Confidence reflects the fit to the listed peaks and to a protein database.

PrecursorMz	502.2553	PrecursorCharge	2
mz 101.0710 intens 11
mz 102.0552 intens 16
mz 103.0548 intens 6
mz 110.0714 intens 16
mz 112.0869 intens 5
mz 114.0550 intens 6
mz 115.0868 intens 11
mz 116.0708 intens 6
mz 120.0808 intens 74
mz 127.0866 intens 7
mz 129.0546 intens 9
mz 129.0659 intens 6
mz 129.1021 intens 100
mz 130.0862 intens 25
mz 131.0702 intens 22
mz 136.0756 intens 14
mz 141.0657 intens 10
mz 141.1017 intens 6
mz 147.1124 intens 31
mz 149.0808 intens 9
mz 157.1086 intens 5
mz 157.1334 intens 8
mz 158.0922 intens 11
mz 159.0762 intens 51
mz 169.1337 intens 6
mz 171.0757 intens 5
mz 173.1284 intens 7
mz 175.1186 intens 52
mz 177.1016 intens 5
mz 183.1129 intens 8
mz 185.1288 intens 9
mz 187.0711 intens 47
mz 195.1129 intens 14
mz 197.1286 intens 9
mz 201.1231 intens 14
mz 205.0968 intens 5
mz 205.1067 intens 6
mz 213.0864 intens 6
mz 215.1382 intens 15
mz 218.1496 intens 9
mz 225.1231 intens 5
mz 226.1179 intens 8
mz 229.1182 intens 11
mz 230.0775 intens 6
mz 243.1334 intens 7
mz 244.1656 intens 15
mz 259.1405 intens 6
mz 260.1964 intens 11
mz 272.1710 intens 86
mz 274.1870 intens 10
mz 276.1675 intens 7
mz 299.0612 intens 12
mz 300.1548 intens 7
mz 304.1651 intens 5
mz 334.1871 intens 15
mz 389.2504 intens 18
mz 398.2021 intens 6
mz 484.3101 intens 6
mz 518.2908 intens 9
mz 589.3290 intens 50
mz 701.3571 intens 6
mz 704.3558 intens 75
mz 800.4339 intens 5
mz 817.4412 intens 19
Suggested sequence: DALDAELTR, probability 99%
Elemental formula: C41H70N12O17
Monoisotopic mass: 1002.4982 Da
Error: -2.1 ppm
Intensity explained: 35%
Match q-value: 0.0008
Source protein: Centrobin (Cntrob, Q8CB62)
Taxon: Mus musculus
Neutral mass: 1002.496 Da
Order not shown by the fragments: D1-A2
Fragment assignments: [(704.3558, "y6"), (175.1186, "y1"), (159.0762, "a2"), (589.3290, "y5"), (187.0711, "b2"), (817.4412, "y7"), (389.2504, "y3"), (102.0552, "imm(E)"), (158.0922, "y1-17"), (518.2908, "y4"), (276.1675, "y2"), (300.1548, "b3"), (259.1405, "y2-17"), (112.0869, "imm(R-17)"), (157.1086, "y1-18")]

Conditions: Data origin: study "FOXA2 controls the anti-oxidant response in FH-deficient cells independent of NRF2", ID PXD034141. The sample under study is from Mus musculus. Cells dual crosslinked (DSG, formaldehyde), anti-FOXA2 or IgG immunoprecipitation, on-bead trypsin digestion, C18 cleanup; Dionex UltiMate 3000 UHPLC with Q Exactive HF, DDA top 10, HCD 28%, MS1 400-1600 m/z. Experimental condition: strain: Fh1fl/fl cell line; material: cells; genotype: wild type (Fh1 floxed); time: 48 hours culture; extract: RIME immunoprecipitation, on-bead tryptic digest. Protein digestion was performed with trypsin. Acquisition: HCD on Q Exactive HF.